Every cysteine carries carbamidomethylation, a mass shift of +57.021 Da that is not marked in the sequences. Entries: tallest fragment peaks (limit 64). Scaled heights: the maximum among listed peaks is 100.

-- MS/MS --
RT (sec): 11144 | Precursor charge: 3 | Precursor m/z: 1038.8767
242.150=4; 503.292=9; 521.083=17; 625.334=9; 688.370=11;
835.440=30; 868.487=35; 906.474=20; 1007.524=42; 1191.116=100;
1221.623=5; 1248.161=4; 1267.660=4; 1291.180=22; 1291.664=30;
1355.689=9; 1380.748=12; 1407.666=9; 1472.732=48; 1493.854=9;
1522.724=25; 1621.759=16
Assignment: LINRLEEPSGGTIIVDGEDVTAFNASQLR
Match probability: 90%
Other possibilities: none
Modified residues: none; Error: +2.9 ppm; Intensity explained: 51%; Cleavages seen: 12 of 28; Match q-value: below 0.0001; Protein match: Methionine import ATP-binding protein MetN 1 (metN1, Q88RL5); Organism: Pseudomonas putida; Order not shown by the fragments: L1-E7, P8-T12, G17-E18, D19-V20, N24-A25, S26-R29
Annotation: 242.150 int QL, 503.292 y4, 625.334 b12-H2O++, 688.370 y6, 835.440 y7, 868.487 b7, 906.474 y8, 1007.524 y9, 1221.623 y11, 1267.660 b12, 1380.748 b13, 1407.666 y13, 1493.854 b14, 1522.724 y14, 1621.759 y15

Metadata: Source organism: Pseudomonas putida KT2440. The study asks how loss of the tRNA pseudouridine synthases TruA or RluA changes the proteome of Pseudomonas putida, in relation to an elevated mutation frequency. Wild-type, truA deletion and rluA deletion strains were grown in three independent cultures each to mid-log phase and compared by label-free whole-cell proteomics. The sample: strain: PaW85 (KT2440 isogenic); material: whole cells; genotype: wild type; medium: M9 glucose + casamino acids; time: mid-log phase. The enzyme used for digestion was trypsin. Measured on LTQ Orbitrap XL.